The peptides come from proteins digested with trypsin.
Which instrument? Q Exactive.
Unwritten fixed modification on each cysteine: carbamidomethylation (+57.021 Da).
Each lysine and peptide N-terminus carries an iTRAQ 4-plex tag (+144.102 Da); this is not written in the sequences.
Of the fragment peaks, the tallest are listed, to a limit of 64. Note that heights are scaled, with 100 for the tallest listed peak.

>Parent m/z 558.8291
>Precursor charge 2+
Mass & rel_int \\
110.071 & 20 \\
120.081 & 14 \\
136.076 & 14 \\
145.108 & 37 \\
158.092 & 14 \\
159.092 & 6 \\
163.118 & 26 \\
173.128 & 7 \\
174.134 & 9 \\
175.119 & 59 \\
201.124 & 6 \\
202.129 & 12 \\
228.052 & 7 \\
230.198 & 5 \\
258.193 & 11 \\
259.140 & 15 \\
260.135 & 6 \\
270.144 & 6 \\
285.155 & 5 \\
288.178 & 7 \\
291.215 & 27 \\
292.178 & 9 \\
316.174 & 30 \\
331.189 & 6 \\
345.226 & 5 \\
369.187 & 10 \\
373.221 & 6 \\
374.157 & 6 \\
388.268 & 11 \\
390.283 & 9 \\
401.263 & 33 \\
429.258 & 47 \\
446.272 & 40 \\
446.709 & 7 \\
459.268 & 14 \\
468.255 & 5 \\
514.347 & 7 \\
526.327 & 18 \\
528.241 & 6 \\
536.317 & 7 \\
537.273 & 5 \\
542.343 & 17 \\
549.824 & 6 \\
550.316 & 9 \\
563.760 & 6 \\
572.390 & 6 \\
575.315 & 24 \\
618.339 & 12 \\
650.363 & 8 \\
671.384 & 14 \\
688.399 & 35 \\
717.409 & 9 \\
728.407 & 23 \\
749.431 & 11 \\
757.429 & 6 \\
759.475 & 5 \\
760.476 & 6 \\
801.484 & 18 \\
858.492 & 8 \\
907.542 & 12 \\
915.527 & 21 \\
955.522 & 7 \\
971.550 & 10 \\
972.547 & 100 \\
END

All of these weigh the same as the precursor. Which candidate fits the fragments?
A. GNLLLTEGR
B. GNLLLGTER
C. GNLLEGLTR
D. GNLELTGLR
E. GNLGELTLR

It's C: GNLLEGLTR.

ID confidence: near certain, 99%
Assigned peaks:
intact tag 145.108
y1-NH3+ 158.092
a1+ 174.134
y1+ 175.119
b1+ 202.129
y2-NH3+ 259.140
a2+ 288.178
b2+ 316.174
a3+ 401.263
b3+ 429.258
y4+ 446.272
a4+ 514.347
b4+ 542.343
precursor-H2O++ 549.824
precursor-NH3++ 550.316
y5+ 575.315
b5+ 671.384
y6+ 688.399
b6+ 728.407
y7+ 801.484
y8+ 915.527